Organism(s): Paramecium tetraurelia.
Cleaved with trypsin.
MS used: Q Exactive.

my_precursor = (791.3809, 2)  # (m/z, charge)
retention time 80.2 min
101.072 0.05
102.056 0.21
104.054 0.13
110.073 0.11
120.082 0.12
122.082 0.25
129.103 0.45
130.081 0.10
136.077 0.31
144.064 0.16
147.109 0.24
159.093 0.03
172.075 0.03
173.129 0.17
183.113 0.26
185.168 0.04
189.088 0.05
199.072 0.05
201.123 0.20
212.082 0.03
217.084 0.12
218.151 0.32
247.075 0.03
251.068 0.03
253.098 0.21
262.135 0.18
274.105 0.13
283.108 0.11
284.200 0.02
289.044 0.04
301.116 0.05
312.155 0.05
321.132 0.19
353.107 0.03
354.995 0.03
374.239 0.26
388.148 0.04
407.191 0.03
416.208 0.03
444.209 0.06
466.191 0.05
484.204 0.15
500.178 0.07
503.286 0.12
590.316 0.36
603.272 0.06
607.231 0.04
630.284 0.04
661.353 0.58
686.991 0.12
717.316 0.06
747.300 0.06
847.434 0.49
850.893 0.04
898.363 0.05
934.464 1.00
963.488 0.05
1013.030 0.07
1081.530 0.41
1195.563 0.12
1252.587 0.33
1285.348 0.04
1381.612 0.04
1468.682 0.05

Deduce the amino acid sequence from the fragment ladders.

The precursor, m/z 791.3809 with charge state 2+, has neutral mass 1580.747 Da.

y-ion series, C-terminus onward, starting at 19.018 (water plus a proton):
y2 218.151: +199.133 = possibly A + K (order not shown)
y(n) 374.239: +156.088 = possibly R, or G + V (order not shown)
y(n) 503.286: +129.047 = E
y(n) 590.316: +87.030 = S
y(n) 661.353: +71.037 = A
y(n) 847.434: +186.081 = W
y(n) 934.464: +87.030 = S
y(n) 1081.530: +147.066 = F
y(n) 1195.563: +114.033 = N
y(n) 1252.587: +57.024 = G
y(n) 1381.612: +129.025 = E
From the last y ion to the intact peptide (MH+): 200.14 = residues not identified by this step

What the steps support is [gap 200.14]EGNFSWASE[gap 156.088][gap 199.133]; they leave the rest open.

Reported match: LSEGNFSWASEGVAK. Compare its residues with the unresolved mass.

The gap of 200.14 is LS, calculated 200.116.
The gap of 156.088 is GV, calculated 156.090.
The gap of 199.133 is AK, calculated 199.132.
Peptide mass: 1580.747 Da (calculated).

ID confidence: 99%
Assigned peaks: Imm-E = 102.056, Imm-F = 120.082, y1-18 = 129.103, Imm-W = 159.093, a2 = 173.129, b2-18 = 183.113, SE-28 internal = 189.088, SE-18 internal = 199.072, b2 = 201.123, SE internal = 217.084, y2 = 218.151, SEG internal = 274.105, EGN internal = 301.116, b3-18 = 312.155, y4 = 374.239, SEGN internal = 388.148, b5-17 = 484.204, y5 = 503.286, y6 = 590.316, b6-18 = 630.284, y7 = 661.353, b7-18 = 717.316, y8 = 847.434, y9 = 934.464, y10 = 1081.530, y11 = 1195.563, y12 = 1252.587, y13 = 1381.612, y14 = 1468.682